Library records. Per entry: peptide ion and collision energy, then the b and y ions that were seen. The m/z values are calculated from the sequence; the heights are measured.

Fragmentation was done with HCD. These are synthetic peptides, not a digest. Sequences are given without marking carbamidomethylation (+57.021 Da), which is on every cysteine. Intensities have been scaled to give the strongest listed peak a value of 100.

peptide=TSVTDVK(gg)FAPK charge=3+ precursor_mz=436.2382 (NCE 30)
147.113, 24 [y1]
189.087, 40 [b2]
244.166, 100 [y2]
288.155, 7 [b3]
315.203, 31 [y3]
352.708, 4 [y5++]
389.203, 4 [b4]
402.242, 10 [y6++]
459.756, 3 [y7++]
462.271, 55 [y4]
504.230, 10 [b5]
510.280, 12 [y8++]
559.814, 4 [y9++]
603.298, 3 [b6]
704.409, 31 [y5]
803.477, 14 [y6]
918.504, 25 [y7]
1019.552, 28 [y8]

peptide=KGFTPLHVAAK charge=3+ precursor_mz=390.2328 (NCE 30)
147.113, 78 [y1]
186.124, 7 [b2]
218.150, 47 [y2]
263.161, 47 [y5++]
266.150, 5 [b5++]
289.187, 61 [y3]
333.192, 10 [b3]
368.229, 66 [y7++]
388.255, 73 [y4]
391.221, 69 [b7++]
418.753, 42 [y8++]
434.240, 42 [b4]
440.756, 25 [b8++]
476.274, 19 [b9++]
492.287, 8 [y9++]
511.793, 15 [b10++]
520.798, 17 [y10++]
525.314, 75 [y5]
531.293, 8 [b5]
638.398, 22 [y6]
644.377, 75 [b6]
735.451, 100 [y7]
781.436, 22 [b7]
836.499, 22 [y8]

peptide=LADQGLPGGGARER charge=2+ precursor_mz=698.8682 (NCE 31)
175.119, 12 [y1]
185.128, 3 [b2]
300.155, 3 [b3]
304.162, 2 [y2]
400.212, 16 [y8++]
428.214, 1 [b4]
456.754, 3 [y9++]
485.235, 9 [b5]
549.294, 100 [y11++]
598.320, 6 [b6]
606.808, 10 [y12++]
642.326, 4 [y13++]
702.364, 1 [y7]
799.417, 26 [y8]
969.522, 3 [y10]
1222.617, 4 [b13]